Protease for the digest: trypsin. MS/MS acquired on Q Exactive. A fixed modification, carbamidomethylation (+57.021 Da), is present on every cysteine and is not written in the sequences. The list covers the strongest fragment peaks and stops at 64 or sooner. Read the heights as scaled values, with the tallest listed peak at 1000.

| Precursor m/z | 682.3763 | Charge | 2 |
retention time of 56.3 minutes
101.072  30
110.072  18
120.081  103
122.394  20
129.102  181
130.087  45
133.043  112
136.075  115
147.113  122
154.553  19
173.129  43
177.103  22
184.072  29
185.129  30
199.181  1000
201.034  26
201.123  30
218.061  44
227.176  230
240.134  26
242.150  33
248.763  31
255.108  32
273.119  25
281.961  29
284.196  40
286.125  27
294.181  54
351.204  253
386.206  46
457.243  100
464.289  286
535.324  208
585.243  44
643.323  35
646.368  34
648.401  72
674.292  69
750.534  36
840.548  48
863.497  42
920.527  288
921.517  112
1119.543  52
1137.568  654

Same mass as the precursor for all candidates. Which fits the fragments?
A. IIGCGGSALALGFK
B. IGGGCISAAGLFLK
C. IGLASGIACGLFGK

A
b and y ions matched in the spectrum: 11 for A, 2 for B and 4 for C.

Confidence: 0.99
Interpreted peaks: immonium F 120.081 | y1-H2O 129.102 | y1-NH3 130.087 | immonium C(cam) 133.043 | y1 147.113 | internal AL 185.129 | a2 199.181 | internal GC 218.061 | b2 227.176 | internal ALG 242.150 | internal GGSA 273.119 | b3 284.196 | y2 294.181 | y3 351.204 | y4 464.289 | y5 535.324 | y6 648.401 | y9 863.497 | y10 920.527 | y12-H2O 1119.543 | y12 1137.568